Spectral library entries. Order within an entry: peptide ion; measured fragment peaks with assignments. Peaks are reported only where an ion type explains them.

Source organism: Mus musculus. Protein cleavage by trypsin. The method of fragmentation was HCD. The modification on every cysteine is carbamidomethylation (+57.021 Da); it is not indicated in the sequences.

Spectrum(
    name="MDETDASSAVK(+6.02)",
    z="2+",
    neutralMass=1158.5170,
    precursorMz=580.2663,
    peaks={102.055: (12, "E immonium"), 104.053: (100, "M immonium"), 135.122: (26, "y1-18"), 136.106: (15, "y1-17"), 153.133: (34, "y1"), 159.076: (7, "internal-AS"), 187.071: (3, "internal-DA"), 189.087: (3, "internal-TD-28"), 199.071: (2, "internal-TD-18"), 217.082: (14, "internal-TD"), 219.080: (38, "a2"), 228.098: (8, "internal-ASS-18"), 245.077: (26, "internal-DE"), 246.108: (3, "internal-ASS"), 247.075: (70, "b2"), 252.201: (16, "y2"), 288.119: (5, "internal-TDA"), 317.146: (3, "internal-ASSA"), 323.238: (16, "y3"), 328.114: (9, "internal-DET-18"), 346.125: (10, "internal-DET"), 376.117: (11, "b3"), 410.271: (16, "y4"), 497.302: (19, "y5"), 568.340: (30, "y6"), 683.367: (28, "y7"), 784.414: (31, "y8"), 895.446: (7, "y9-18"), 913.457: (23, "y9"), 1010.469: (6, "y10-18"), 1028.484: (28, "y10")}
)
Match probability: 99%

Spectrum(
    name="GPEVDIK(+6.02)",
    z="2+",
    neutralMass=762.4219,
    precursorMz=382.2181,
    peaks={127.087: (100, "a2"), 135.122: (62, "y1-18"), 136.106: (38, "y1-17"), 153.133: (65, "y1"), 155.082: (33, "b2"), 199.108: (12, "internal-PE-28"), 201.123: (16, "internal-EV-28"), 211.108: (17, "internal-EV-18"), 227.102: (19, "internal-PE"), 229.118: (4, "internal-EV"), 248.207: (7, "y2-18"), 266.217: (62, "y2"), 284.124: (6, "b3"), 326.134: (19, "internal-EVD-18"), 326.170: (3, "internal-PEV"), 344.145: (18, "internal-EVD"), 441.197: (14, "internal-PEVD"), 480.311: (6, "y4"), 591.346: (6, "y5-18"), 609.355: (13, "y5")}
)
Match probability: 95%

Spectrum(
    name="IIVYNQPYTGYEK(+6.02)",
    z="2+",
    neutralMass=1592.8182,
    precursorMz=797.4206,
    peaks={135.123: (4, "y1-18"), 136.076: (40, "Y immonium"), 136.107: (5, "y1-17"), 153.133: (6, "y1"), 199.181: (96, "a2"), 227.176: (99, "b2"), 243.109: (8, "internal-NQ"), 264.165: (5, "y2-18"), 282.177: (5, "y2"), 326.244: (18, "b3"), 445.243: (6, "y3"), 502.261: (12, "y4"), 603.310: (27, "y5"), 863.431: (100, "y7"), 973.470: (9, "y8-18"), 974.464: (21, "y8-17"), 1268.592: (12, "y10")}
)
Match probability: 99%